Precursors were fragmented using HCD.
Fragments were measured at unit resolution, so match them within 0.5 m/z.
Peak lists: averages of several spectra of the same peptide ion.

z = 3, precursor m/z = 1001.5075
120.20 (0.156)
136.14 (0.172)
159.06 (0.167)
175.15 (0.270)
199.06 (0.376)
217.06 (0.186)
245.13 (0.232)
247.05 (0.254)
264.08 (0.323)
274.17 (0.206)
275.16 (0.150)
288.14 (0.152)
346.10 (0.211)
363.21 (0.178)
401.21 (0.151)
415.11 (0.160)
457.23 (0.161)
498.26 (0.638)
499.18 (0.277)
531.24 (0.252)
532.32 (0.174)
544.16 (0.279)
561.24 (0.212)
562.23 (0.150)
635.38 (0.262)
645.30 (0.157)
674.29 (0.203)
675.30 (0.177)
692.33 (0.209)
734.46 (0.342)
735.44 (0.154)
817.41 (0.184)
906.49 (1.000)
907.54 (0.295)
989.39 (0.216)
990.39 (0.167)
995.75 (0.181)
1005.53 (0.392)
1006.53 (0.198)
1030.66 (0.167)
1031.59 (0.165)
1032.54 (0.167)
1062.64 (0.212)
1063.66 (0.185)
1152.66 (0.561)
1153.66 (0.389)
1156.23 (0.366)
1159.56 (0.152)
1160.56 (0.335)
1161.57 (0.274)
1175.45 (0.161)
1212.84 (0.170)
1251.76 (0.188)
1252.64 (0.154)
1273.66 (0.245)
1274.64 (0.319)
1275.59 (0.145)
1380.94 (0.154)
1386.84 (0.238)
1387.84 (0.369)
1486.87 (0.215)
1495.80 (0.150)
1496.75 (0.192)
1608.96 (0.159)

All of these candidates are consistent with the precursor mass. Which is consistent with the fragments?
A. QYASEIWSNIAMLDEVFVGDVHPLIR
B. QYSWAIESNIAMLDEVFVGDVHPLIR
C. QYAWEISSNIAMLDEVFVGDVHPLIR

The peptide is QYASEIWSNIAMLDEVFVGDVHPLIR (A). Matched b and y ions by option: 18 for A, 15 for B and 16 for C.

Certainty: near certain, 99%
Marked peaks: 120.20 F immonium, 136.14 Y immonium, 159.06 W immonium, 175.15 y1+, 264.08 a2+, 274.17 b2-H2O+, 288.14 y2+, 346.10 b3-NH3+, 363.21 b3+, 401.21 y3+, 498.26 y4+, 499.18 y4+ M+1, 561.24 b5-H2O+, 635.38 y5+, 674.29 b6-H2O+, 692.33 b6+, 734.46 y6+, 735.44 y6+ M+1, 906.49 y8+, 907.54 y8+ M+1, 995.75 precursor-H2O+++, 1005.53 y9+, 1006.53 y9+ M+1, 1152.66 y10+, 1153.66 y10+ M+1, 1156.23 y20++, 1175.45 b10-NH3+ or b21-H2O++, 1212.84 y21++, 1251.76 y11+, 1252.64 y11+ M+1, 1495.80 y13+, 1608.96 y14+